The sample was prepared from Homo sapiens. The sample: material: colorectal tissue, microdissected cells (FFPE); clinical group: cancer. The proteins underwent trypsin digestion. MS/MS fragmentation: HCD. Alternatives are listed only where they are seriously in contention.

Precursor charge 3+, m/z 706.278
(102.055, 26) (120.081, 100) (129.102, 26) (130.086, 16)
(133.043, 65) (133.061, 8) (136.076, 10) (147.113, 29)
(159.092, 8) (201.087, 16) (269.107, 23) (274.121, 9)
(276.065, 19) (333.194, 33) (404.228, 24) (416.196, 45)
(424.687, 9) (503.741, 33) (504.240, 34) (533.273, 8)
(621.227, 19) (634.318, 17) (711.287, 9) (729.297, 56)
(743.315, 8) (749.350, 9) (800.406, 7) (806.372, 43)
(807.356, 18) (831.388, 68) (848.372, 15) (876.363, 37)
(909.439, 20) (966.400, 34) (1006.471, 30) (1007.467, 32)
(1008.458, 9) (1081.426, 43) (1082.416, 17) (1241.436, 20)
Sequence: MHTSTGGGFC[Carbamidomethyl]DC[Carbamidomethyl]GDTEAWK
ID confidence: high
Molecular formula: C86H125N25O32S3 | Explained intensity: 66% | Bonds covered: 12 of 18 | Protein: E3 ubiquitin-protein ligase UBR1 (UBR1, Q8IWV7) | Protein positions: 140-158 | Measured neutral mass: 2115.812 Da | Order not fixed by the main ion series: M1-H2, T3-G8
Fragment ions:
- y1, 147.11
- y2, 333.19
- y3, 404.23
- y4, 533.27
- y5, 634.32
- y6, 749.35
- y7, 806.37
- y8, 966.40
- y9, 1081.43
- y10, 1241.44
- y10(2+), 621.23
- b2, 269.11
- b8, 729.30
- b9, 876.36
- y1-H2O, 129.10
- y1-NH3, 130.09
- b8-H2O, 711.29
- a9, 848.37
- internal EA, 201.09
- internal C[Carbamidomethyl]D, 276.07
- imm. E, 102.06
- imm. F, 120.08
- imm. C(cam), 133.04
- imm. W, 159.09